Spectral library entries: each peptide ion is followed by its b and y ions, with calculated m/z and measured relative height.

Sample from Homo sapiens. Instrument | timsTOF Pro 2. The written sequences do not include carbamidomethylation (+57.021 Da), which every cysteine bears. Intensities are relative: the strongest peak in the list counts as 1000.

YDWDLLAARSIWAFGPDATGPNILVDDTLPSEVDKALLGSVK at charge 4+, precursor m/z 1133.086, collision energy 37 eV
778.948:701 "y(15)(2+)"
781.394:842 "b(13)(2+)"
806.372:378 "b(6)"
854.928:890 "b(14)(2+)"
883.438:984 "b(15)(2+)"
989.478:890 "b(17)(2+)"
1024.997:1000 "b(18)(2+)"
1075.521:362 "b(19)(2+)"
1104.547:834 "b(9)"
1162.141:701 "y(22)(2+)"
1190.652:614 "y(23)(2+)"
1241.176:622 "y(24)(2+)"
1304.663:504 "b(11)"
1382.734:701 "y(27)(2+)"
1411.245:575 "y(28)(2+)"
1484.779:339 "y(29)(2+)"
1520.298:559 "y(30)(2+)"
1561.780:496 "b(13)"

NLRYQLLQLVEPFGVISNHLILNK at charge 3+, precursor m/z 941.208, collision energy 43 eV
228.134:216 "b(2)"
261.156:303 "y(2)"
374.240:370 "y(3)"
384.235:205 "b(3)"
394.724:39 "b(6)(2+)"
451.266:254 "b(7)(2+)"
469.775:296 "y(8)(2+)"
487.324:159 "y(4)"
515.296:622 "b(8)(2+)"
526.317:283 "y(9)(2+)"
547.299:70 "b(4)"
571.838:794 "b(9)(2+)"
575.851:182 "y(10)(2+)"
600.408:87 "y(5)"
604.362:231 "y(11)(2+)"
621.372:735 "b(10)(2+)"
675.357:226 "b(5)"
677.896:250 "y(12)(2+)"
685.893:486 "b(11)(2+)"
726.422:931 "y(13)(2+)"
734.420:142 "b(12)(2+)"
737.467:133 "y(6)"
788.441:249 "b(6)"
790.943:401 "y(14)(2+)"
836.464:178 "b(14)(2+)"
840.478:147 "y(15)(2+)"
851.510:105 "y(7)"
885.999:85 "b(15)(2+)"
897.020:172 "y(16)(2+)"
901.525:516 "b(7)"
938.542:373 "y(8)"
942.541:1000 "b(16)(2+)"
961.049:102 "y(17)(2+)"
986.057:85 "b(17)(2+)"
1017.591:124 "y(18)(2+)"
1029.584:329 "b(8)"
1051.626:290 "y(9)"
1111.608:100 "b(19)(2+)"
1142.668:124 "b(9)"
1150.694:335 "y(10)"
1168.150:169 "b(20)(2+)"
1207.716:82 "y(11)"
1224.692:205 "b(21)(2+)"
1241.736:221 "b(10)"
1281.234:244 "b(22)(2+)"
1338.255:154 "b(23)(2+)"
1354.784:36 "y(12)"
1370.779:502 "b(11)"
1451.837:262 "y(13)"
1580.880:188 "y(14)"
1671.922:97 "b(14)"
1679.948:85 "y(15)"

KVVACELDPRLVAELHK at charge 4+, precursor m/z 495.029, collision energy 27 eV
398.276:26 "b(4)"
400.720:255 "b(7)(2+)"
531.825:1000 "y(9)(2+)"
558.307:522 "b(5)"
584.811:484 "b(10)(2+)"
597.336:290 "y(5)"
645.880:337 "y(11)(2+)"
687.349:229 "b(6)"
915.460:135 "b(8)"

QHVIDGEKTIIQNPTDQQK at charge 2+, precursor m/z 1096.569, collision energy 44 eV
403.230:863 "y(3)"
716.357:947 "y(6)"
830.400:1000 "y(7)"
1234.679:326 "b(11)"
1599.834:568 "y(14)"

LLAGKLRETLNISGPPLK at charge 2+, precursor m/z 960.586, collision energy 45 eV
355.234:1000 "b(4)"
511.324:635 "y(5)"
598.356:812 "y(6)"
752.514:146 "b(7)"
1322.815:646 "b(12)"
1466.869:115 "b(14)"

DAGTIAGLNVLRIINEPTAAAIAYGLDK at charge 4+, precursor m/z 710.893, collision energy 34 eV
244.093:282 "b(3)"
345.140:226 "b(4)"
390.219:369 "y(7)(2+)"
425.737:46 "y(8)(2+)"
432.245:282 "y(4)"
458.225:205 "b(5)"
529.262:110 "b(6)"
586.283:199 "b(7)"
591.336:259 "b(12)(2+)"
595.309:722 "y(5)"
595.824:672 "y(12)(2+)"
647.878:203 "b(13)(2+)"
666.346:998 "y(6)"
704.420:255 "b(14)(2+)"
761.441:95 "b(15)(2+)"
779.430:1000 "y(7)"
813.410:205 "b(9)"
825.962:201 "b(16)(2+)"
850.467:361 "y(8)"
912.479:91 "b(10)"
921.504:187 "y(9)"
925.013:251 "b(18)(2+)"
960.531:135 "b(19)(2+)"
965.044:239 "y(18)(2+)"
992.541:189 "y(10)"
996.050:174 "b(20)(2+)"
1014.578:311 "y(19)(2+)"
1025.563:141 "b(11)"
1031.568:222 "b(21)(2+)"
1071.599:295 "y(20)(2+)"
1093.589:239 "y(11)"
1128.141:191 "y(21)(2+)"
1156.652:164 "y(22)(2+)"
1181.664:137 "b(12)"
1190.642:176 "y(12)"
1192.171:147 "y(23)(2+)"
1248.713:245 "y(24)(2+)"
1294.748:73 "b(13)"
1407.832:127 "b(14)"
1433.727:245 "y(14)"
1521.875:176 "b(15)"

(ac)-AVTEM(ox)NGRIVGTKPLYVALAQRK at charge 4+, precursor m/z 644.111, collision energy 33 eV
502.310:687 "y(4)"
531.327:568 "y(9)(2+)"
579.853:533 "y(10)(2+)"
615.394:438 "y(5)"
686.431:539 "y(6)"
785.499:1000 "y(7)"
948.562:568 "y(8)"
1030.499:278 "b(9)"
1061.647:432 "y(9)"
1066.112:314 "y(19)(2+)"
1158.699:982 "y(10)"

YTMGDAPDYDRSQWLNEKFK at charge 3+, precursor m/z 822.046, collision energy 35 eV
265.118:636 "b(2)"
333.184:442 "y(5)(2+)"
453.180:398 "b(4)"
568.207:359 "b(5)"
639.244:384 "b(6)"
665.362:121 "y(5)"
750.807:650 "b(13)(2+)"
778.446:277 "y(6)"
807.407:315 "y(12)(2+)"
864.921:947 "y(13)(2+)"
913.447:796 "y(14)(2+)"
948.966:476 "y(15)(2+)"
1006.479:427 "y(16)(2+)"
1034.990:869 "y(17)(2+)"
1100.510:1000 "y(18)(2+)"

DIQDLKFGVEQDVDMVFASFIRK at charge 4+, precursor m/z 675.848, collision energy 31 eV
325.703:598 "y(5)(2+)"
357.177:571 "b(3)"
434.756:587 "y(7)(2+)"
472.204:481 "b(4)"
484.290:656 "y(8)(2+)"
549.810:793 "y(9)(2+)"
563.366:423 "y(4)"
607.324:677 "y(10)(2+)"
650.398:698 "y(5)"
656.858:841 "y(11)(2+)"
714.371:407 "y(12)(2+)"
721.436:1000 "y(6)"
778.401:439 "y(13)(2+)"
801.886:466 "b(14)(2+)"
842.922:519 "y(14)(2+)"
860.451:233 "b(7)"
868.504:593 "y(7)"
892.456:58 "y(15)(2+)"
917.473:328 "b(8)"
967.572:249 "y(8)"
994.501:418 "y(17)(2+)"
1016.541:407 "b(9)"
1058.548:180 "y(18)(2+)"
1213.640:333 "y(10)"

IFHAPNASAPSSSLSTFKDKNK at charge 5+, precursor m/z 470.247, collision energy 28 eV
398.219:656 "b(3)"
469.256:477 "b(4)"
484.264:477 "y(8)(2+)"
504.278:675 "y(4)"
584.322:814 "y(10)(2+)"
632.373:477 "y(5)"
671.354:60 "y(12)(2+)"
719.880:397 "y(13)(2+)"
734.365:437 "b(15)(2+)"
751.389:1000 "b(7)"
779.441:219 "y(6)"
834.434:199 "y(16)(2+)"
838.421:351 "b(8)"
909.458:404 "b(9)"
922.471:311 "b(18)(2+)"
967.521:205 "y(8)"
1080.605:298 "y(9)"